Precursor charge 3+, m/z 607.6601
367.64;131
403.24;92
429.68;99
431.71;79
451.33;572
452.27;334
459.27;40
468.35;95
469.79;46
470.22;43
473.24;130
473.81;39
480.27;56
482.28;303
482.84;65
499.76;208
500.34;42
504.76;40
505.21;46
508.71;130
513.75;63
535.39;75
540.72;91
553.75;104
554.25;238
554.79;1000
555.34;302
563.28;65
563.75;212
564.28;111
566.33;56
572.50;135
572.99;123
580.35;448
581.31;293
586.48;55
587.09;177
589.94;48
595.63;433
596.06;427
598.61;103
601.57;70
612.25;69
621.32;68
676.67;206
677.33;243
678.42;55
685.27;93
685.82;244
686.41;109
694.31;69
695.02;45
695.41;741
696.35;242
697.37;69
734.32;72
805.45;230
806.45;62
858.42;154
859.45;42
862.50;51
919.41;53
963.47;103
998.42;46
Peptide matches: {"(+304.21)-FPQGAGTYDEK(+304.21)": "99%"}
Error: -0.9 ppm | Share of listed intensity explained: 55% | Bond coverage: 9 of 10 | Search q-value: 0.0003 | Protein: Htaa domain-containing protein (KY5_2269c, A0A291Q726) | Position in protein: 285-295 | Taxon: Streptomyces formicae | Observed mass: 1819.958 Da | Residues whose order the peaks leave open: P2-Q3
Explained peaks: 403.24 [b_5++]; 429.68 [y_4++]; 431.71 [b_6++]; 451.33 [y_1+]; 473.24 [b_7-H2O++]; 480.27 [y_5++]; 482.28 [b_7++]; 499.76 [y_6-H2O++]; 508.71 [y_6++]; 554.79 [b_8-H2O++]; 563.28 [y_2-NH3+]; 563.75 [b_8++ or y_8-H2O++]; 572.99 [y_8++]; 580.35 [y_2+]; 612.25 [b_9-H2O++]; 621.32 [b_9++]; 677.33 [b_3+ or y_3-H2O+]; 685.27 [y_10++]; 695.41 [y_3+]; 696.35 [y_3+ M+1]; 734.32 [b_4+]; 805.45 [b_5+]; 806.45 [b_5+ M+1]; 858.42 [y_4+]; 859.45 [y_4+ M+1]; 862.50 [b_6+]; 963.47 [b_7+]

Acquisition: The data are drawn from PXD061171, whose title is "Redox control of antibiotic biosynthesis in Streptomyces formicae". Organism(s): Streptomyces formicae. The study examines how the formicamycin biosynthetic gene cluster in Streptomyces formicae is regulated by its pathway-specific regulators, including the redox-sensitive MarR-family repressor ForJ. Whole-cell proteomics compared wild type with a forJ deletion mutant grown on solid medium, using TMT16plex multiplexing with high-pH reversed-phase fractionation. Experimental condition: material: whole-cell biomass; medium: SFM agar; time: 5 days growth. Protein cleavage by trypsin. Spectra were acquired by CID fragmentation; the instrument was Orbitrap Eclipse. Fragment m/z values are accurate only to about 0.5.